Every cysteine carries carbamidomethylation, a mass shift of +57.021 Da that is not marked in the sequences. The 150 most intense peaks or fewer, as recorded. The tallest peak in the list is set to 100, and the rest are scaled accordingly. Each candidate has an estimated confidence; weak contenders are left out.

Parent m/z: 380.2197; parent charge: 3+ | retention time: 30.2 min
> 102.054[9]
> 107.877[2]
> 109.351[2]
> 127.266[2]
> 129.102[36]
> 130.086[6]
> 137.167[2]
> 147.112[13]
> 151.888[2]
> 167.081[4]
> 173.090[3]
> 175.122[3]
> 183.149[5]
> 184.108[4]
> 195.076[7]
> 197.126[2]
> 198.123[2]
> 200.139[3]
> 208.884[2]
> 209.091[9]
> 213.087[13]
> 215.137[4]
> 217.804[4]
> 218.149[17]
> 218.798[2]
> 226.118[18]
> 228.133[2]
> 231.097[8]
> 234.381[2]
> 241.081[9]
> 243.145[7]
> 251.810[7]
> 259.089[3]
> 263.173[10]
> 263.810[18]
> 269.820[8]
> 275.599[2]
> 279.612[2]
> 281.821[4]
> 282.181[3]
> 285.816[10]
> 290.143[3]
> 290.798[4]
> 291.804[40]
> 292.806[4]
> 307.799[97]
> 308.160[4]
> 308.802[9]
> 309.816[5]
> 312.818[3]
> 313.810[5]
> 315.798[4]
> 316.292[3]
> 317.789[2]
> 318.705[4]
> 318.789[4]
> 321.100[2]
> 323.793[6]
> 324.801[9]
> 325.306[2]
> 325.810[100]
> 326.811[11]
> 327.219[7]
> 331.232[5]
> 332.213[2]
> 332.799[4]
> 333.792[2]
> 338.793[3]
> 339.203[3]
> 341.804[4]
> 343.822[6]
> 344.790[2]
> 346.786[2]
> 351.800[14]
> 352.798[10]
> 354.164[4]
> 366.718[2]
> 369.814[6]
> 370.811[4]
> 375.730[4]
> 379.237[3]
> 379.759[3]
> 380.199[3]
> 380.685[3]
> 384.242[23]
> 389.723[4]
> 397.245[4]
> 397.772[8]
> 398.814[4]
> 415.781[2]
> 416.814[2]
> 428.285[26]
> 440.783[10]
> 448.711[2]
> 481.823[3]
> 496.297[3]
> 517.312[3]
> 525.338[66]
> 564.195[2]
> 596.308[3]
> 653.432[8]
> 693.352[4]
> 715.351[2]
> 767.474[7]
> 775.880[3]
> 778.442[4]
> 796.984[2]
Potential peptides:
1. EEINKPPIAK | 99%
Modified residues: none | Mass error: -1.8 ppm | Intensity explained: 33% | Bonds covered: 8 of 9 | Stretches of unproven order: none
Explained peaks: 147.112: y1, 218.149: y2, 331.232: y3, 428.285: y4, 525.338: y5, 263.173: y5++, 653.432: y6, 327.219: y6++, 767.474: y7, 384.242: y7++, 440.783: y8++, 259.089: b2, 129.102: y1-H2O, 130.086: y1-NH3, 200.139: y2-H2O, 318.705: y6-NH3++, 375.730: y7-NH3++, 496.297: y9-H2O++, 241.081: b2-H2O, 354.164: b3-H2O, 693.352: b6-H2O, 102.054: a1, 231.097: a2, 282.181: internal PIA

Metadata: The sample material stems from Homo sapiens. The protease used was trypsin. Method used for fragmentation: HCD.